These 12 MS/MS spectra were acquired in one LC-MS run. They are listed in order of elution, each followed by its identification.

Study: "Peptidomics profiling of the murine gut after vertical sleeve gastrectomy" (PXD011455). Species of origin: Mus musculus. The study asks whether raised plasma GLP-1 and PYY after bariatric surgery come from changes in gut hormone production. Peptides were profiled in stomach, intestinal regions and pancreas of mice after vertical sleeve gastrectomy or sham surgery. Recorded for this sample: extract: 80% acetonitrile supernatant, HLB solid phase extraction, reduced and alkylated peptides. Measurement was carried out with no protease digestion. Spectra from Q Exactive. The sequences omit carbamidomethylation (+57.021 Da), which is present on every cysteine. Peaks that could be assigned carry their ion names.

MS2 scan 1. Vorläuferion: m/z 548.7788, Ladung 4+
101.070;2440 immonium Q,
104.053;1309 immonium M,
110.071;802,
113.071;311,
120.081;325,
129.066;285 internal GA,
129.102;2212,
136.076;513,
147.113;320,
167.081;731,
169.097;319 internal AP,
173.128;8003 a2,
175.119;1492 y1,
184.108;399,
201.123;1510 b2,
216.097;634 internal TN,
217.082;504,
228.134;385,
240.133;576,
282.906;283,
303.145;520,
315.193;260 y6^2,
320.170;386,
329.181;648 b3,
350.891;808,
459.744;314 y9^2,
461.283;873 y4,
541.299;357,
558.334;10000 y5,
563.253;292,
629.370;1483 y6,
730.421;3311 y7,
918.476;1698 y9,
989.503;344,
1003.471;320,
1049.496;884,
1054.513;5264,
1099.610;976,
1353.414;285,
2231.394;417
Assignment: SLQMGTNKGASQAGMTAPGTKR
Conf.: probable, 90%
Modifications: none | Cleavages seen: 8 of 21 | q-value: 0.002 | Protein match: Calponin-1 (Cnn1, Q08091)

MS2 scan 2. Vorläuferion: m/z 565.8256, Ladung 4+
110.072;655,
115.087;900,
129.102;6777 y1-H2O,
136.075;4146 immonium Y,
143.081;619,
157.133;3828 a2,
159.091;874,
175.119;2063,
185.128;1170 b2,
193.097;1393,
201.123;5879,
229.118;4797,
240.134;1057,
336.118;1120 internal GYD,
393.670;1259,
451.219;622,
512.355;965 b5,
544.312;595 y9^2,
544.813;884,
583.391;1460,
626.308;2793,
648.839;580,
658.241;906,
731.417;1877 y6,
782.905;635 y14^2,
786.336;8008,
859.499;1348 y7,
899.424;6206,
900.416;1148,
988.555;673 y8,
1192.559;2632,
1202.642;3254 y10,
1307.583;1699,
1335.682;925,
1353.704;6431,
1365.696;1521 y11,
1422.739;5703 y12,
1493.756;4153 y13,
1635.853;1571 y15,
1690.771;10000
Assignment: ALKKALAAAGYDVEKNNSRIK
Conf.: confident, 99%
Modifications: none | Cleavages seen: 12 of 20 | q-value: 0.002

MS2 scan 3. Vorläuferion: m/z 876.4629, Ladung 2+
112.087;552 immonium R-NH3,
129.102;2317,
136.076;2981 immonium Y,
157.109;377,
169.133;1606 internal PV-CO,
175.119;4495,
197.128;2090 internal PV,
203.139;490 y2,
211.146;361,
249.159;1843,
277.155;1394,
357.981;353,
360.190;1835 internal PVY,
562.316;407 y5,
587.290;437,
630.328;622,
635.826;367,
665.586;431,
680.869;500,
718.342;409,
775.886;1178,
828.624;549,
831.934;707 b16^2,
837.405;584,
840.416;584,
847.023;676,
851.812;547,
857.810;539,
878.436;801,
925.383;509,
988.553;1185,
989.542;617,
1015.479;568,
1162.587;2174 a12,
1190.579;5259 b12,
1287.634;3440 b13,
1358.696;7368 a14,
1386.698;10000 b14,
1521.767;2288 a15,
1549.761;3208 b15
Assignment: KGNYSERVGAGAPVYLA
Conf.: probable, 90%
Modifications: none | Cleavages seen: 5 of 16 | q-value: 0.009

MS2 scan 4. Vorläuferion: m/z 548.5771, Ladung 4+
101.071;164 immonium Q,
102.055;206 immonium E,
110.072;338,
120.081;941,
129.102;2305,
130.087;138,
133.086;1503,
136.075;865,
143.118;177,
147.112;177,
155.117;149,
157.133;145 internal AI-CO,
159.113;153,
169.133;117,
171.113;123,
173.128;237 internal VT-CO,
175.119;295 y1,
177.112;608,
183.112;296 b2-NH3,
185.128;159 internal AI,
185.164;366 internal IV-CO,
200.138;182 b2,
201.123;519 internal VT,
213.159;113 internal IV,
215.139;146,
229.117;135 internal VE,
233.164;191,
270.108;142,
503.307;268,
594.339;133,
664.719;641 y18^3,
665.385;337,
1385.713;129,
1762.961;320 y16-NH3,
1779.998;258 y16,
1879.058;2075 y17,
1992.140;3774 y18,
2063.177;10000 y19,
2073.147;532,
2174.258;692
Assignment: KAIVERAAQLAIRVTNPNAR
Conf.: probable, 90%
Modifications: none | Cleavages seen: 5 of 19 | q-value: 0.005 | Protein match: Large ribosomal subunit protein eL32 (Rpl32, P62911)

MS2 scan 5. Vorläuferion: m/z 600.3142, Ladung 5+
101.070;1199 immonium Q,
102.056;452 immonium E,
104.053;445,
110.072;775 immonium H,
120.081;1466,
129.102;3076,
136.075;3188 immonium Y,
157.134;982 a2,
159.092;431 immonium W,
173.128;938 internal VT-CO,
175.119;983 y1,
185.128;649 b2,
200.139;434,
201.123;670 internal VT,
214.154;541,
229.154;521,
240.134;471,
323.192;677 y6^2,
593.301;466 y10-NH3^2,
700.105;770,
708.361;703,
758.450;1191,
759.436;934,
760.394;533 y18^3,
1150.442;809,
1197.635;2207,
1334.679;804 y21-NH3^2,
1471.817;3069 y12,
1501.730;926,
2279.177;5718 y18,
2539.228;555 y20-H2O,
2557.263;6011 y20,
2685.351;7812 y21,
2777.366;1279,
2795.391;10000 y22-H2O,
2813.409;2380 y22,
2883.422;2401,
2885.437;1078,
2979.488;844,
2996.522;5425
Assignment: LAQKYDHQREQELREWIEGVTGRR
Conf.: probable, 90%
Modifications: none | Cleavages seen: 7 of 23 | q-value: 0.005 | Protein match: Calponin-1 (Cnn1, Q08091)

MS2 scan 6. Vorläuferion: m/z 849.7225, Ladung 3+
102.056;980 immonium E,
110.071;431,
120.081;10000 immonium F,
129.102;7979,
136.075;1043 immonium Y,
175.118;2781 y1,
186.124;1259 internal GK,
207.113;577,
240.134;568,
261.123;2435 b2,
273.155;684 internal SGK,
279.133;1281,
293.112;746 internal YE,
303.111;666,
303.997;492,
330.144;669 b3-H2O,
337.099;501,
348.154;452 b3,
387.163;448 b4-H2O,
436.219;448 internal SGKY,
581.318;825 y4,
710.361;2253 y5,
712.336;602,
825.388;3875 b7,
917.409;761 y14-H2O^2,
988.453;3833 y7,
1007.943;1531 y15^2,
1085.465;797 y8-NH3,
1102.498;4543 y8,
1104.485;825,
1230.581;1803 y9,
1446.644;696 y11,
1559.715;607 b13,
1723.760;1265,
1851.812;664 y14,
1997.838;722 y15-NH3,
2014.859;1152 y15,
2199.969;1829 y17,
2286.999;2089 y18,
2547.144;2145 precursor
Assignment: (+42.01)-AFSGKYEFESEKNYDEFMKR
Conf.: confident, 99%
Modifications: acetylation on the N-terminus | Cleavages seen: 12 of 19 | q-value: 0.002 | Protein match: Gastrotropin (Fabp6, P51162)

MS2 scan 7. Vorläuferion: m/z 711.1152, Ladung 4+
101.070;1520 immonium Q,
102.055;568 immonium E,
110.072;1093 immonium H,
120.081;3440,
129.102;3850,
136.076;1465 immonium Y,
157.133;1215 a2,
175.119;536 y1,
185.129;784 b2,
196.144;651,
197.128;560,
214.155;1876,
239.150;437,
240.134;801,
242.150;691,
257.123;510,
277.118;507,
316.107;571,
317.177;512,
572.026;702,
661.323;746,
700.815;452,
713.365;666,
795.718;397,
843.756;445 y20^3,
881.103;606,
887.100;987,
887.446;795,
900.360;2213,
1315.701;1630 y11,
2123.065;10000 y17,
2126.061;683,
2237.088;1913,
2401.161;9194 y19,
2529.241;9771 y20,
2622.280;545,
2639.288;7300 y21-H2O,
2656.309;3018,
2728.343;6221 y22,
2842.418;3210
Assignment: LAQKYDHQREQELREWIEGVTGR
Conf.: probable, 90%
Modifications: none | Cleavages seen: 7 of 22 | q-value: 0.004 | Protein match: Calponin-1 (Cnn1, Q08091)

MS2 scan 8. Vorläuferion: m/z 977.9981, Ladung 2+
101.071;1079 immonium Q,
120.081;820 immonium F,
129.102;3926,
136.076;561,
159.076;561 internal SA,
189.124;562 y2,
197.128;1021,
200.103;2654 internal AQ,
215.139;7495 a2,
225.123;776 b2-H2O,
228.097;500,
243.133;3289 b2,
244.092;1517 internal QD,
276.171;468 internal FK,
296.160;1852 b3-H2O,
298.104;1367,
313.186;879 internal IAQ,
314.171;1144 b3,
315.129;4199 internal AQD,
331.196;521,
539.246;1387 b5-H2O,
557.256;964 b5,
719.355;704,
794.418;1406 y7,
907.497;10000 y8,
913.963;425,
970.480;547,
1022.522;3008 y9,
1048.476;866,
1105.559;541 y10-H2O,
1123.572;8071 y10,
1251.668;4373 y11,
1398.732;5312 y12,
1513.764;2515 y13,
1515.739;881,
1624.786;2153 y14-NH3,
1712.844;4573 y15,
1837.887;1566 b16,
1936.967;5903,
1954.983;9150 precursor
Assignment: EIAQDFKTDLRFQSSAV
Conf.: confident, 99%
Modifications: none | Cleavages seen: 11 of 16 | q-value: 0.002

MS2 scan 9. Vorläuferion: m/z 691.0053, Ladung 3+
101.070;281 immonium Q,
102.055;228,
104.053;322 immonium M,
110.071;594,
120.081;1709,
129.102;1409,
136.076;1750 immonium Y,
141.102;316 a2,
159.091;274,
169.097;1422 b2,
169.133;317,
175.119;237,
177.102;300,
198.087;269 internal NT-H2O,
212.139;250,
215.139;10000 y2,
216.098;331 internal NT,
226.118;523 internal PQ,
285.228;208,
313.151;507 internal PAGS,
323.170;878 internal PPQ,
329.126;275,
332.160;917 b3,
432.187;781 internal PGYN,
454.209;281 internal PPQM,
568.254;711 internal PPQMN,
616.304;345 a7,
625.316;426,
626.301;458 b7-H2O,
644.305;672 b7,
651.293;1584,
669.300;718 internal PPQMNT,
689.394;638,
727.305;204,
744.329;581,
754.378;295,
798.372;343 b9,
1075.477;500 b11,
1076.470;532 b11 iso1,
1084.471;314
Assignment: PAYPAGSPGYNPPQMNTLPV
Conf.: probable, 90%
Modifications: none | Cleavages seen: 6 of 19 | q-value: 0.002 | Protein match: Galectin-4 (Lgals4, Q8K419)

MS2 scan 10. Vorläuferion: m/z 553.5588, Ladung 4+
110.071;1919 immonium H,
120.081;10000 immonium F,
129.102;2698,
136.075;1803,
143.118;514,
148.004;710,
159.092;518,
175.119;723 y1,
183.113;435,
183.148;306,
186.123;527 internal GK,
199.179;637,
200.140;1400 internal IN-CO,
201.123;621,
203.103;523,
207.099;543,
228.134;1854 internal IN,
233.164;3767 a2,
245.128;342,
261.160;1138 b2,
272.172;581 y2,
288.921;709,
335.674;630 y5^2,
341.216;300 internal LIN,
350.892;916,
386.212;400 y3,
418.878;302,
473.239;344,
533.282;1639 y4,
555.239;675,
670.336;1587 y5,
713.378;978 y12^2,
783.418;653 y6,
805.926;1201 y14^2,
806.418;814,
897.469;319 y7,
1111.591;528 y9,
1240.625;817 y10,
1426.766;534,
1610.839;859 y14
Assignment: FLINLGQGKETLNLHFNPR
Conf.: confident, 99%
Modifications: none | Cleavages seen: 12 of 18 | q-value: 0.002 | Protein match: Galectin-2 (Lgals2, Q9CQW5)

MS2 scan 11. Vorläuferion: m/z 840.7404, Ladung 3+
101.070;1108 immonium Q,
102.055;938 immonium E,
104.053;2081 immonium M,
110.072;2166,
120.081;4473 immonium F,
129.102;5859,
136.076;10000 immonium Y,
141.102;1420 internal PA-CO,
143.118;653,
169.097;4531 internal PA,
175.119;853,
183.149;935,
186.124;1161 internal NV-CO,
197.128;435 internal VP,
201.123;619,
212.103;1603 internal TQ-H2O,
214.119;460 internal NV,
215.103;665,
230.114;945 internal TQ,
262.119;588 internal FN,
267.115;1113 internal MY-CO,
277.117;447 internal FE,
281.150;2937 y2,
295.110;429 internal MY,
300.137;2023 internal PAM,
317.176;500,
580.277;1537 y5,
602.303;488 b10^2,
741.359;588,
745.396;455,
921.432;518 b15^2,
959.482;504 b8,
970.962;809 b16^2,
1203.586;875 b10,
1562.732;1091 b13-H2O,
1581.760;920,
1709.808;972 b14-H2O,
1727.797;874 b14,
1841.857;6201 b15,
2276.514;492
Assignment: ANREKMTQIMFETFNVPAMYV
Conf.: probable, 90%
Modifications: none | Cleavages seen: 6 of 20 | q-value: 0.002

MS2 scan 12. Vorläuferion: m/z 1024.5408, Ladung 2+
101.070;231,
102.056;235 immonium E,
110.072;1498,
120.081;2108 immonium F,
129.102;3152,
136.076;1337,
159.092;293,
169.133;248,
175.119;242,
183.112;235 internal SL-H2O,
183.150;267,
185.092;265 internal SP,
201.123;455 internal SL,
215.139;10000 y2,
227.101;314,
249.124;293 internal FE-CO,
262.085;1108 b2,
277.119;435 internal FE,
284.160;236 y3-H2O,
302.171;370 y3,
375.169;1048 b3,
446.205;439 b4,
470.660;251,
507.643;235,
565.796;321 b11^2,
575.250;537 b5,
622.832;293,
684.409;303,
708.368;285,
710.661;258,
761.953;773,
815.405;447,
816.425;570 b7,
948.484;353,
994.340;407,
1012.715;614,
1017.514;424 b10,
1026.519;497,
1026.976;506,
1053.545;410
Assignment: TCIAEKLGGSLIVAFEGSPV
Conf.: probable, 90%
Modifications: only the fixed ones | Cleavages seen: 9 of 19 | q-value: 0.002 | Protein match: Destrin (Dstn, Q9R0P5)